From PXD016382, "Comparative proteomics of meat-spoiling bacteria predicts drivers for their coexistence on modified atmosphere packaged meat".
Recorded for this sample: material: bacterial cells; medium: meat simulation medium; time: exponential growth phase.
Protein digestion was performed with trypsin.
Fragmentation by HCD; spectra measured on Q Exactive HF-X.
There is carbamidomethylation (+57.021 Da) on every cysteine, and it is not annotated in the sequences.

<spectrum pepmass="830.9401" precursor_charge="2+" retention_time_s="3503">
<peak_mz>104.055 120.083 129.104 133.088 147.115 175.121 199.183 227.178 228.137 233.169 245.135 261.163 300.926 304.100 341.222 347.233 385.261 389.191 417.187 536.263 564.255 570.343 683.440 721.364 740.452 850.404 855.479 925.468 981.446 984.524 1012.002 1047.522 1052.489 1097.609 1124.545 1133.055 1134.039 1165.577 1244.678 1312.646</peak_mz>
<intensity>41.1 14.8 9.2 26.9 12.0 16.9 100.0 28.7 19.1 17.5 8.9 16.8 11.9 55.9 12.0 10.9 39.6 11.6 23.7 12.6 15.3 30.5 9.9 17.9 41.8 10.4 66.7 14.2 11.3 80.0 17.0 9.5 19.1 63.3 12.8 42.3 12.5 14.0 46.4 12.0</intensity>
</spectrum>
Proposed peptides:
  GDMLFLEN[Deamidated]GIGQPIR, strong
Modified residues: deamidation on N8 | Precursor error: +22.0 ppm | Matched intensity: 60% | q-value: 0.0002 | Observed mass: 1659.866 Da | Stretches of unproven order: G1-M3, G9-I10, G11-Q12, P13-I14
Peak annotations: {"104.055": "Imm-M", "120.083": "Imm-F", "175.121": "y1", "228.137": "internal-GIG", "233.169": "internal-LF-CO", "245.135": "internal-ML", "261.163": "internal-LF", "304.100": "b3", "385.261": "y3", "389.191": "a4", "417.187": "b4", "536.263": "a5", "564.255": "b5", "570.343": "y5", "740.452": "y7", "855.479": "y8", "984.524": "y9", "1097.609": "y10", "1244.678": "y11"}